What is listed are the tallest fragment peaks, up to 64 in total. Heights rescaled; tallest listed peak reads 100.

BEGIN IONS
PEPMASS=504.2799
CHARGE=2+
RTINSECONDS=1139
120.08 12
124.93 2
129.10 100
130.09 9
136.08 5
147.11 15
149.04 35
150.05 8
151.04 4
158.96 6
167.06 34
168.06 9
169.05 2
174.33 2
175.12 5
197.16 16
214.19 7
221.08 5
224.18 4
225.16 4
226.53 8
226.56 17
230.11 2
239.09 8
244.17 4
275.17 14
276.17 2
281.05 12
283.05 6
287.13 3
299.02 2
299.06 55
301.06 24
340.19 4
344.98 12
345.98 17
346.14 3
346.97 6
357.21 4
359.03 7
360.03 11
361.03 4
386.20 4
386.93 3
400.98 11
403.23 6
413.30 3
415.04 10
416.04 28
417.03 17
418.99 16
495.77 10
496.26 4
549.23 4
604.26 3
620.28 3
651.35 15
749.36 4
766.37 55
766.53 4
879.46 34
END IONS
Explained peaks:
y1	147.11
y3	275.17
y4	403.23
y6	651.35
y7	766.37
y8	879.46
b3	357.21
y1-H2O	129.10
y1-NH3	130.09
y4-NH3	386.20
y7-NH3	749.36
b2-H2O	224.18
b2-NH3	225.16
b3-NH3	340.19
a2	214.19
precursor-NH3++	495.77
internal-TQG	287.13
immonium F	120.08
Candidates, best first:
1. KIDFTQGAK: almost certain
Precursor error: +0.5 ppm; Intensity explained: 41%; Cleavages seen: 6 of 8; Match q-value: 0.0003; From protein: malate synthase (FOMPIDRAFT_1021806, S8FTN2); Precursor neutral mass: 1006.545 Da; Order not shown by the fragments: F4-T5, G7-A8

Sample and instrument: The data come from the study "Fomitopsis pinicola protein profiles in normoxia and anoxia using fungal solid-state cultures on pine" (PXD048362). The sample was taken from Fomitopsis pinicola. The peptides result from digestion with trypsin. Instrument: Orbitrap Exploris 480.